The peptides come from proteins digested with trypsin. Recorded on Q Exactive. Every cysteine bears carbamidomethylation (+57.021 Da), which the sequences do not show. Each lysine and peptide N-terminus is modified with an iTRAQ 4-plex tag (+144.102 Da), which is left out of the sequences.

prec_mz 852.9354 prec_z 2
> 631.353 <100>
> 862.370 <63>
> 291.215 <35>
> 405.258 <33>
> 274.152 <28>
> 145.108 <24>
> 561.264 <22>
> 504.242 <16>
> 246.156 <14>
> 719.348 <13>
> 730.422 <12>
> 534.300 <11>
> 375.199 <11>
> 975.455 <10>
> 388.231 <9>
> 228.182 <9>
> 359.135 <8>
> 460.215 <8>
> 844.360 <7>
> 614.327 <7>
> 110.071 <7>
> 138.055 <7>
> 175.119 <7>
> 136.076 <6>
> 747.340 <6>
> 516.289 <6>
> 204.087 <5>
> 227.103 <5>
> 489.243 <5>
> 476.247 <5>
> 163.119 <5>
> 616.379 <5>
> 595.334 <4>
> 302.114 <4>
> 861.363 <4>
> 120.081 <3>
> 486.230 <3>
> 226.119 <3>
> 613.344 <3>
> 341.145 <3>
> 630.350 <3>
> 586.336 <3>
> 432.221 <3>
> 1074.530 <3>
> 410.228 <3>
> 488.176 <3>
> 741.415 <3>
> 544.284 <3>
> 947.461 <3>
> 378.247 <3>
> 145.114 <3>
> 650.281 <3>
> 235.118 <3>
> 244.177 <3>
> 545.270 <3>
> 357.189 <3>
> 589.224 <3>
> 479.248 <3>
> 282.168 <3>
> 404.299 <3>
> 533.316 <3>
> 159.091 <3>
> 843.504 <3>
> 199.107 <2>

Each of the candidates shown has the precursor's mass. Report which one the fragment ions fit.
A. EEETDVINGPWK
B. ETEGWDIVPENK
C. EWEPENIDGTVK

Answer B: ETEGWDIVPENK.

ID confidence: near certain, 99%
Matched peaks:
y1 291.215
y2 405.258
y3 534.300
y4 631.353
y5 730.422
y6 843.504
b1 274.152
b2 375.199
b3 504.242
b4 561.264
b5 747.340
b6 862.370
b7 975.455
b8 1074.530
y2-NH3 388.231
y3-H2O 516.289
y4-H2O 613.344
y4-NH3 614.327
b2-H2O 357.189
b3-H2O 486.230
b6-H2O 844.360
a1 246.156
a3 476.247
a5 719.348
a7 947.461
internal PE-CO 199.107
internal PE 227.103
internal WD 302.114
internal PEN 341.145
internal GWD 359.135
internal EGWD 488.176
immonium W 159.091
whole tag 145.108